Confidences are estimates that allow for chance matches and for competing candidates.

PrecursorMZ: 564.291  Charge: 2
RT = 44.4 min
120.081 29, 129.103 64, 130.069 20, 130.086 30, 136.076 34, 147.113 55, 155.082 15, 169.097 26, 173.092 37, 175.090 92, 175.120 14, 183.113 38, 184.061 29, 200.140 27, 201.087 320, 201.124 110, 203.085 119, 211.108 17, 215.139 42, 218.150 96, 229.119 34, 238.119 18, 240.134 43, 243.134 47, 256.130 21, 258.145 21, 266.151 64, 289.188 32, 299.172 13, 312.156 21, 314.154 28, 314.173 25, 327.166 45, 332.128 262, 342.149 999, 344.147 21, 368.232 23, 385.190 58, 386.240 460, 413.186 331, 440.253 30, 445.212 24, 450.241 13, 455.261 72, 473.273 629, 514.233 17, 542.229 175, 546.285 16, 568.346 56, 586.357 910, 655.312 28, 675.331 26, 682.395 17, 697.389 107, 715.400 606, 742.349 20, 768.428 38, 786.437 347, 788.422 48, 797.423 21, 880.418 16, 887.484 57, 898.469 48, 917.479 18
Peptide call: (-17.03)-QVMAELSPAAK
Confidence in the match: 99%
Modified residues: cyclisation to pyroglutamate on the N-terminus | Elemental formula: C49H82N12O16S | Matched intensity: 92% | Backbone bonds with an ion: 9 of 10 | Residues the ladder does not order: Q1-V2
Fragment annotation:
- 129.103: y(1)-H2O
- 130.086: y(1)-NH3
- 147.113: y(1)
- 169.097: internal PA
- 173.092: internal AE-CO
- 175.090: internal MA-CO
- 183.113: a(2)
- 200.140: y(2)-H2O
- 201.087: internal AE
- 201.124: y(2)-NH3
- 203.085: internal MA
- 211.108: b(2)
- 215.139: internal EL-CO
- 218.150: y(2)
- 238.119: internal SPA-H2O
- 240.134: internal PAA
- 243.134: internal EL
- 256.130: internal SPA
- 289.188: y(3)
- 314.154: a(3)
- 314.173: internal AEL
- 327.166: internal SPAA
- 332.128: internal MAE
- 342.149: b(3)
- 368.232: y(4)-H2O
- 385.190: a(4)
- 386.240: y(4)
- 413.186: b(4)
- 445.212: internal MAEL
- 450.241: y(9)-H2O^2
- 455.261: y(5)-H2O
- 473.273: y(5)
- 514.233: a(5)
- 542.229: b(5)
- 568.346: y(6)-H2O
- 586.357: y(6)
- 655.312: b(6)
- 697.389: y(7)-H2O
- 715.400: y(7)
- 742.349: b(7)
- 768.428: y(8)-H2O
- 786.437: y(8)
- 917.479: y(9)

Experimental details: Derived from Homo sapiens. The data were collected using HCD fragmentation.